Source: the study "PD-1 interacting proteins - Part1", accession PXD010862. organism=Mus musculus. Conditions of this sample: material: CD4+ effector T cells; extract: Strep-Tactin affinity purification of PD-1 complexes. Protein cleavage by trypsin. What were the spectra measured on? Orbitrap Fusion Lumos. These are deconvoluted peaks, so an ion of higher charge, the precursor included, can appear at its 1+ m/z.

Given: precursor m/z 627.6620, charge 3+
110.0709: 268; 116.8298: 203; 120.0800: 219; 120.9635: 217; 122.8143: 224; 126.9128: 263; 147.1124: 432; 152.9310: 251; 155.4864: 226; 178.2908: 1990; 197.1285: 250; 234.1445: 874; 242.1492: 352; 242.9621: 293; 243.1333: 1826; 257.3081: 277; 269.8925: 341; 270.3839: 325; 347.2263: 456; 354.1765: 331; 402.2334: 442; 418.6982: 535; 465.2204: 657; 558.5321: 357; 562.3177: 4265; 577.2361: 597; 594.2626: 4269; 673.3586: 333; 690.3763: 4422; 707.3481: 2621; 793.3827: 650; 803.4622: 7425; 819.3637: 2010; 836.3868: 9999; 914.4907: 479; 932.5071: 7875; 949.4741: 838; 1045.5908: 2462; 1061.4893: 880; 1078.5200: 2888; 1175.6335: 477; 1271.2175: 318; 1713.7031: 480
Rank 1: FQSRTSEAAKLEAEVSK
How sure: fairly high
Formula: C80H133N23O29
Monoisotopic mass: 1879.9640 Da
Share of listed intensity explained: 30%
Cleavages seen: 4 of 16
Species: Mus musculus
Precursor neutral mass: 1879.964 Da
Stretches of unproven order: F1-S6, A8-V15
Ions assigned:
b7	836.39
b6	707.35
y10	1045.59
b7-NH3	819.36
y2	234.14
b7++	418.70
y1	147.11
b6++	354.18
imm(F)	120.08